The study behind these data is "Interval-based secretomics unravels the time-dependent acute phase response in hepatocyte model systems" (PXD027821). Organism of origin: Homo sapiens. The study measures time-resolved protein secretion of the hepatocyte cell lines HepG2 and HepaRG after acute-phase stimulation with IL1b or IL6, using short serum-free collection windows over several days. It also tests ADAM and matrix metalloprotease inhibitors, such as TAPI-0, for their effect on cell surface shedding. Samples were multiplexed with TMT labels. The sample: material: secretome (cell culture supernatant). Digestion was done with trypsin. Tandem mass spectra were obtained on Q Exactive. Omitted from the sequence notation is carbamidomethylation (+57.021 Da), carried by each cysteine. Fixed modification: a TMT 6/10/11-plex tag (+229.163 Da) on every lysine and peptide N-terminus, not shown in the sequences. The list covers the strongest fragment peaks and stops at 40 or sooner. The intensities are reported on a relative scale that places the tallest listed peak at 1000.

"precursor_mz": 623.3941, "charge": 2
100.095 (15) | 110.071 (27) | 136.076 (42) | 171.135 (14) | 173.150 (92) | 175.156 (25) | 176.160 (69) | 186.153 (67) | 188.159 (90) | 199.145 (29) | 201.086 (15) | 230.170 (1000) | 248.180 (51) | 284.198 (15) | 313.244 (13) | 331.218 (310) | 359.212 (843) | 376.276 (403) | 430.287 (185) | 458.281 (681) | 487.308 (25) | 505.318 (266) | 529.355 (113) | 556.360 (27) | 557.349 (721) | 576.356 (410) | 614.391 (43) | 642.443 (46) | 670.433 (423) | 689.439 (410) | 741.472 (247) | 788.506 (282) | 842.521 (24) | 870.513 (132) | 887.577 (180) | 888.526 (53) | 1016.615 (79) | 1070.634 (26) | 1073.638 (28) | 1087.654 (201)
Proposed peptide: EVVLAEK, probability 0.90
Modified residues: only the fixed ones
Formula: C51[13C]8H102N10[15N]2O16
Monoisotopic mass: 1244.7746 Da
Error: -0.8 ppm
Matched intensity: 88%
Measured neutral mass: 1244.774 Da
Fragment assignments:
100.095 (15) = unassigned | 110.071 (27) = unassigned | 136.076 (42) = unassigned | 171.135 (14) = unassigned | 173.150 (92) = unassigned | 175.156 (25) = unassigned | 176.160 (69) = unassigned | 186.153 (67) = unassigned | 188.159 (90) = unassigned | 199.145 (29) = int(VV) | 201.086 (15) = int(AE) | 230.170 (1000) = cleaved tag | 248.180 (51) = unassigned | 284.198 (15) = int(VLA) | 313.244 (13) = unassigned | 331.218 (310) = a1 | 359.212 (843) = b1 | 376.276 (403) = y1 | 430.287 (185) = a2 | 458.281 (681) = b2 | 487.308 (25) = y2-H2O | 505.318 (266) = y2 | 529.355 (113) = a3 | 556.360 (27) = unassigned | 557.349 (721) = b3 | 576.356 (410) = y3 | 614.391 (43) = precursor-H2O++ | 642.443 (46) = a4 | 670.433 (423) = b4 | 689.439 (410) = y4 | 741.472 (247) = b5 | 788.506 (282) = y5 | 842.521 (24) = a6 | 870.513 (132) = b6 | 887.577 (180) = y6 | 888.526 (53) = unassigned | 1016.615 (79) = unassigned | 1070.634 (26) = unassigned | 1073.638 (28) = unassigned | 1087.654 (201) = unassigned